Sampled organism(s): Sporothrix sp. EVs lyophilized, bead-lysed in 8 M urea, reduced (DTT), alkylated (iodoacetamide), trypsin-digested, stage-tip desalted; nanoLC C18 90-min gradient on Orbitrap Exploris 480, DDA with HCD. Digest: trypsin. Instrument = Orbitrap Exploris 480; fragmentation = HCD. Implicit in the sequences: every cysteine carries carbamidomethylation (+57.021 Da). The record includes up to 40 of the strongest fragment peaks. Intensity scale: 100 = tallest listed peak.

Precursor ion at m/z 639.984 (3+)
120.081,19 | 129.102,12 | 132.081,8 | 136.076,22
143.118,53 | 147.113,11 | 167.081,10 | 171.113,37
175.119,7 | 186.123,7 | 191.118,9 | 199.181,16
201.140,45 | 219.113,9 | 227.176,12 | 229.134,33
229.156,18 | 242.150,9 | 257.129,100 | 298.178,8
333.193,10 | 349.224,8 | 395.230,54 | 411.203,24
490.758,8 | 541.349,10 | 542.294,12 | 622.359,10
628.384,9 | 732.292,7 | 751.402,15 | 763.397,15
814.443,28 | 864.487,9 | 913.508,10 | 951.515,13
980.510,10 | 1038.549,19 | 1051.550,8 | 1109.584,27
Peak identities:
- 147.11: y1
- 333.19: y2
- 763.40: y6
- 732.29: b7
- 129.10: y1-H2O
- 136.08: imm Y
Possible identities: {"SGTYGHEPLNVSETIWK": "90%"}
Theoretical neutral mass: 1916.9268 Da
Intensity explained: 10%
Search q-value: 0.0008
Source protein: Protein MAK16 (mak16, A0ABP0C8B6)
Protein positions: 178-194
Likely co-fragmented peptide: AVASSLETNFLK, 2+, precursor 640.35. Ions: b2 171.11, b3 242.15, y5 622.36, y6 751.40, y7 864.49, y8 951.52, y9 1038.55, y10 1109.58